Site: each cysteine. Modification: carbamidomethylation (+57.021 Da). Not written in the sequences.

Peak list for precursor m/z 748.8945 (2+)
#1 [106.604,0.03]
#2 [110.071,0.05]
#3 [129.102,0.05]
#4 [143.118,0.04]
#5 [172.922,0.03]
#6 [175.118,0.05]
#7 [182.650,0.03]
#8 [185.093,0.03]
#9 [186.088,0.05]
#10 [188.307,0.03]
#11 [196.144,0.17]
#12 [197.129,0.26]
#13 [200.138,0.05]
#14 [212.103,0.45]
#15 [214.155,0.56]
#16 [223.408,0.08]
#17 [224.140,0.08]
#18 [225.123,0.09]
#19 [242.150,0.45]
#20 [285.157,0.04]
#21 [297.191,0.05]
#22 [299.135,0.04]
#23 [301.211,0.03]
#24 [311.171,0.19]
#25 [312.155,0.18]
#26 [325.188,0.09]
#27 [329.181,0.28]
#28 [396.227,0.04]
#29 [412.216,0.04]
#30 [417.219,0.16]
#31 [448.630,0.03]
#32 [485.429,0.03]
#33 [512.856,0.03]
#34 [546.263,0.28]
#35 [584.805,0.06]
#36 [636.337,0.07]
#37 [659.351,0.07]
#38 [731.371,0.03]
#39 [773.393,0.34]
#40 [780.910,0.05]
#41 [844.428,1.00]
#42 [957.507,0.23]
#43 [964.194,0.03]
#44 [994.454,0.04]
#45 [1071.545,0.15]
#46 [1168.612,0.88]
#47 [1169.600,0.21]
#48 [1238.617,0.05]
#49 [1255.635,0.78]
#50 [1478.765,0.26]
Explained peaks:
844.43 → y7
1168.61 → y10
1255.64 → y11
214.16 → a2
242.15 → b2
212.10 → int(PN)
773.39 → y6
546.26 → y4
329.18 → b3
957.51 → y8
311.17 → b3-H2O
312.16 → b3-NH3
417.22 → y3
1071.55 → y9
225.12 → b2-NH3
325.19 → int(PNI)
224.14 → b2-H2O
659.35 → y5
636.34 → b6-NH3
584.81 → y10++
1238.62 → y11-NH3
175.12 → y1
186.09 → int(AN)
299.14 → int(SPN)
412.22 → int(LSPN)
185.09 → int(SP)
Leading candidate: QLSPNIANIENQR
Chance of being right: 0.99
Formula: C62H105N21O22 | Monoisotopic mass: 1495.7743 Da | Mass error: +0.1 ppm | Matched intensity: 80% | Source protein: Putative CRISPR-associated protein Cas7 (cas7-2, A0A060HTS9) | Protein's organism: Nitrososphaera viennensis | Residues the ladder does not order: Q1-L2, N11-Q12

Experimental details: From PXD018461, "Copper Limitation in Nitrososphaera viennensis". The sample comes from Nitrososphaera viennensis EN76. Biomass filtered, bead-beating lysis, TRIzol protein extraction, methanol/acetone wash, in-solution Lys-C/trypsin digestion, desalting; 0.5 µg peptides on EASY-Spray C18, label-free DDA HCD on Q Exactive Plus. Conditions of this sample: strain: EN76; material: cells; treatment: copper limitation (TETA chelator); time: 13 days; extract: TRIzol protein extract. Protease: trypsin. Acquired on Q Exactive Plus. Multiply charged fragments may be listed at their singly charged m/z, since the data were charge-deconvoluted.